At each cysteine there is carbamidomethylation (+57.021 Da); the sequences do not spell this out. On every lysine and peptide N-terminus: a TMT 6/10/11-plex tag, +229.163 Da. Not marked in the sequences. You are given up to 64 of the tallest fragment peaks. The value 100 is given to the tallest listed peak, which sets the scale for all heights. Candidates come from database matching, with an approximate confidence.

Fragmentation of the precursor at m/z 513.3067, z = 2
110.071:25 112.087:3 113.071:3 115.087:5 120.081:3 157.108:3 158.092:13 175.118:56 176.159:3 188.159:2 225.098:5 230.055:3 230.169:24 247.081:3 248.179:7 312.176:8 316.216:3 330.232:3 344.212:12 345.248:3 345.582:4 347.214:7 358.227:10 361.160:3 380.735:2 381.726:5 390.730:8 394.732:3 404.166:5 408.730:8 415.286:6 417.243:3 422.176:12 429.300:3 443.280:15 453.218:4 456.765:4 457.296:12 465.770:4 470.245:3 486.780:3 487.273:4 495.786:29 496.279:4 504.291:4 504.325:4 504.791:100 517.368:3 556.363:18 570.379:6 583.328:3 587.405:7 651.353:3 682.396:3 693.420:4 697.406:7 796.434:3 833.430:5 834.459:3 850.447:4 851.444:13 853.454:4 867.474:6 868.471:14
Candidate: NVLHSAR
Confidence: near certain, 99%
Modifications: only the fixed ones
Formula: C41[13C]4H77N14[15N]O12
Theoretical neutral mass: 1024.5981 Da
Mass error: +0.8 ppm
Intensity explained: 58%
Residues whose order the peaks leave open: none
Marked peaks:
* 175.118 = y1
* 470.245 = y4
* 583.328 = y5
* 682.396 = y6
* 344.212 = b1
* 443.280 = b2
* 556.363 = b3
* 693.420 = b4
* 347.214 = b4++
* 390.730 = b5++
* 157.108 = y1-H2O
* 158.092 = y1-NH3
* 453.218 = y4-NH3
* 381.726 = b5-H2O++
* 834.459 = b6-NH3
* 417.243 = b6-H2O++
* 316.216 = a1
* 415.286 = a2
* 504.791 = p-NH3++
* 225.098 = internal HS
* 110.071 = immonium H
* 112.087 = immonium R-NH3
* 230.169 = intact tag

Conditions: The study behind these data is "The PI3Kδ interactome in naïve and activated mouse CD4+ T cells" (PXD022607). Source organism: Mus musculus. Sample conditions: material: CD4+ T cell blasts; extract: streptavidin affinity purification; mixed: p110δ-AviTag vs control pull-down, unstimulated vs TCR-stimulated. The digest was prepared with trypsin. Peptides were fragmented with HCD and the spectra were recorded on Q Exactive Plus.